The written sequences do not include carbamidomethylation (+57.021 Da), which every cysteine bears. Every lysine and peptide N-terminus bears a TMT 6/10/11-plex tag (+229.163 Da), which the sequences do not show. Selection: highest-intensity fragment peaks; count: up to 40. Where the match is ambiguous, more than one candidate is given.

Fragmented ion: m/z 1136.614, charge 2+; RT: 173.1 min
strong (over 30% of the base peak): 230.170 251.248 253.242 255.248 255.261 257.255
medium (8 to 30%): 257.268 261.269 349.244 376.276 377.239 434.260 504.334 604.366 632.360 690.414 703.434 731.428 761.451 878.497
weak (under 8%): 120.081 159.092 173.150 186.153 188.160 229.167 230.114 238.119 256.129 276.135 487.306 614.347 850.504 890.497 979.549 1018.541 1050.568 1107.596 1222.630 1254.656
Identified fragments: y1 (376.276) | y2 (504.334) | y3 (690.414) | y4 (761.451) | y5 (890.497) | y6 (1018.541) | y8 (1222.630) | b1 (377.239) | b2 (434.260) | b4 (632.360) | b5 (731.428) | b6 (878.497) | b7 (979.549) | b9 (1107.596) | y2-NH3 (487.306) | b4-H2O (614.347) | a1 (349.244) | a4 (604.366) | a5 (703.434) | a6 (850.504) | int. TAG (230.114) | int. GPT-H2O (238.119) | int. GPT (256.129) | int. AGF (276.135) | immonium F (120.081) | immonium W (159.092) | tag ion (230.170)
Call: FGPTVFTAGFQEAWQK (confidence 0.99)
PTMs: only the fixed ones | Share of listed intensity explained: 47% | Backbone bonds with an ion: 14 of 15 | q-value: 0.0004 | Source protein: Hemoglobin subunit epsilon 1 (A0A3Q2D152) | Organism: Cyprinodon variegatus

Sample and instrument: Material from Cyprinodon variegatus was analysed. The digest was prepared with trypsin. Instrument of acquisition: LTQ Orbitrap Elite.